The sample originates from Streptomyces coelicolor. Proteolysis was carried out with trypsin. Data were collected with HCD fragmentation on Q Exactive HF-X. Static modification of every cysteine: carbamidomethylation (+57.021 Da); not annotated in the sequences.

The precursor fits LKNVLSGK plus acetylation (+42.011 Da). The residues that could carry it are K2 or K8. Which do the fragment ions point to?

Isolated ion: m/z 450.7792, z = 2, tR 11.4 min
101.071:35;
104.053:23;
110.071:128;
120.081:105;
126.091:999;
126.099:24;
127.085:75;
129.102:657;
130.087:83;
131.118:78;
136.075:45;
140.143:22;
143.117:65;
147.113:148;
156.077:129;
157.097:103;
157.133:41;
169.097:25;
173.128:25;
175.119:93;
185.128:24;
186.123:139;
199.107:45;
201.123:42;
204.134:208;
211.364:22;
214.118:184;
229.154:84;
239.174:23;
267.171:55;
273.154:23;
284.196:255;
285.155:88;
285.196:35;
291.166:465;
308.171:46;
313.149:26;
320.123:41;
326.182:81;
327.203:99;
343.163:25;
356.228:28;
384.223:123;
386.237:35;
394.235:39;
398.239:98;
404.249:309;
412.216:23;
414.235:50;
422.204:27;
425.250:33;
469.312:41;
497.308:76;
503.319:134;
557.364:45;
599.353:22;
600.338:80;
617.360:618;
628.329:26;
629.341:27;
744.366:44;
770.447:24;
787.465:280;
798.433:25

Answer: K2 (LK[Acetyl]NVLSGK). With the modification on K2 there is a fit to y3 at 291.166, y4 at 404.249 and y6 at 617.360; with it on K8 there is not.

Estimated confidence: 99%
Peaks accounted for: 126.091: imm K(ac)-NH3, 129.102: y1-H2O, 130.087: y1-NH3, 143.117: imm K(ac), 147.113: y1, 173.128: int LS-CO, 186.123: y2-H2O, 201.123: int LS, 204.134: y2, 214.118: int NV, 267.171: b2-NH3, 273.154: y3-H2O, 284.196: b2, 285.155: int K[Acetyl]N, 291.166: y3, 327.203: int NVL, 384.223: int K[Acetyl]NV, 386.237: y4-H2O, 394.235: y7++, 398.239: b3, 404.249: y4, 414.235: int NVLS, 469.312: a4, 497.308: b4, 503.319: y5, 599.353: y6-H2O, 600.338: y6-NH3, 617.360: y6, 787.465: y7